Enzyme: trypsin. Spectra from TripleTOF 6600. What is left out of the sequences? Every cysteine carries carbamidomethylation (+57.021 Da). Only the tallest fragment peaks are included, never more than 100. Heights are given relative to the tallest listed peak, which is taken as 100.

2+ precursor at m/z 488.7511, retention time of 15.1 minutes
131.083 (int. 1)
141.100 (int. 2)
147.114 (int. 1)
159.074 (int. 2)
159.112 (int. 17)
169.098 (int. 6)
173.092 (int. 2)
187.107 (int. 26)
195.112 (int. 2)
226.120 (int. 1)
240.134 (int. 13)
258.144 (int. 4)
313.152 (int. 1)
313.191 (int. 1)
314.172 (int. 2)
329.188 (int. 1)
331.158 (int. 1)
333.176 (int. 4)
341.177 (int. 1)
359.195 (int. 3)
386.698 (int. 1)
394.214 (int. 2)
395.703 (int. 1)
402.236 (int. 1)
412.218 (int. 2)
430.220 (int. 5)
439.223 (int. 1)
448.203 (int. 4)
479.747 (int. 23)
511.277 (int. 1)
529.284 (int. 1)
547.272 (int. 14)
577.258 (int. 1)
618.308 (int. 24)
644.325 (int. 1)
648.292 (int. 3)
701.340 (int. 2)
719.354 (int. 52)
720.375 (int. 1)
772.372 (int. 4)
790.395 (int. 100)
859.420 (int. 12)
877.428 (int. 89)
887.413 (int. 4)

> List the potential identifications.
  VSATAVDGEK [high, 99%]

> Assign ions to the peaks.
* 147.114 = y1
* 333.176 = y3
* 448.203 = y4
* 547.272 = y5
* 618.308 = y6
* 719.354 = y7
* 790.395 = y8
* 395.703 = y8^2
* 877.428 = y9
* 439.223 = y9^2
* 187.107 = b2
* 258.144 = b3
* 359.195 = b4
* 644.325 = b7
* 701.340 = b8
* 772.372 = y8-H2O
* 386.698 = y8-H2O^2
* 859.420 = y9-H2O
* 430.220 = y9-H2O^2
* 169.098 = b2-H2O
* 240.134 = b3-H2O
* 341.177 = b4-H2O
* 412.218 = b5-H2O
* 159.112 = a2
* 479.747 = prec-H2O^2
* 173.092 = AT internal

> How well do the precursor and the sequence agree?
The computed m/z is 488.7509; the error is therefore +0.4 ppm.

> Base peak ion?
m/z 790.395 is assigned as y8, that is, the last 8 residues (ATAVDGEK), charge 1+.